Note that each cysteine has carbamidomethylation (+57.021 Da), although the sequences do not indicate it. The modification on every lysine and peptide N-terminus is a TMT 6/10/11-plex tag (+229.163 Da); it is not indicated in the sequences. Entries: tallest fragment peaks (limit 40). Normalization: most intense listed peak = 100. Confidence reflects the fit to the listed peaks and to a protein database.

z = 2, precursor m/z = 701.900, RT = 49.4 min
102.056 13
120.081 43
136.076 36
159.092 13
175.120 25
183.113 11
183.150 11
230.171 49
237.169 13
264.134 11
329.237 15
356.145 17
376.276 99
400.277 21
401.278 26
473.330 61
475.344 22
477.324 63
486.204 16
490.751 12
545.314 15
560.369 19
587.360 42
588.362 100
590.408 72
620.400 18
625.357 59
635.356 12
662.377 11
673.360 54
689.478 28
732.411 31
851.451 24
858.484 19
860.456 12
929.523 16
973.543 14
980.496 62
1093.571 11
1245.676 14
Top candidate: SIDEAIAWLR
Certainty: fairly high
Alternatives: n/a
Mods: only the fixed ones | Explained intensity: 12% | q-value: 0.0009 | Residues the ladder does not order: S1-D3, E4-I6, W8-L9
Annotated peaks: 230.171 [intact tag], 175.120 [y1], 858.484 [b6], 929.523 [b7], 545.314 [b3], 159.092 [immonium W], 102.056 [immonium E]

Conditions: The sample material stems from Rattus norvegicus. Conditions of this sample: material: adenohypophysis; multiplexed conditions: negative control and GnRH (gonadorelin) treated. The sample was digested using trypsin. The instrument in this experiment was Q Exactive HF; ions were fragmented by HCD.